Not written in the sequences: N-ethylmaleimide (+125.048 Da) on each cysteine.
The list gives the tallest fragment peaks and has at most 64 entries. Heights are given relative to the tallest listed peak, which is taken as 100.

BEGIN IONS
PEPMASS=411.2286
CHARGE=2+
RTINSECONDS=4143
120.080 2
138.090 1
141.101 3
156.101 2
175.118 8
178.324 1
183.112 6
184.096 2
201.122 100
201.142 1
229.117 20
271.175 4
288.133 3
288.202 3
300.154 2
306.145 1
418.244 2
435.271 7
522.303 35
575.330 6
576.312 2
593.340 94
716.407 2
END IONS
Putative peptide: DLASFLR, possible or DLASFIR, possible
Leucine and isoleucine cannot be told apart here.
Measured neutral mass: 820.443 Da
Fragment assignments for the first candidate: [(120.08, "immonium F"), (175.12, "y1"), (201.12, "a2"), (229.12, "b2"), (271.18, "y2-NH3"), (288.13, "int. ASF-H2O"), (288.20, "y2"), (300.15, "b3"), (306.15, "int. ASF"), (418.24, "y3-NH3"), (435.27, "y3"), (522.30, "y4"), (575.33, "y5-H2O"), (576.31, "y5-NH3"), (593.34, "y5")]

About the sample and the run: Organisms in this study: Yarrowia lipolytica and Rhodotorula toruloides. The sample: strain: IFO0880; material: cells; method: label-free data-dependent acquisition, Orbitrap Fusion Lumos. Proteolysis: trypsin. Fragmentation mode: HCD.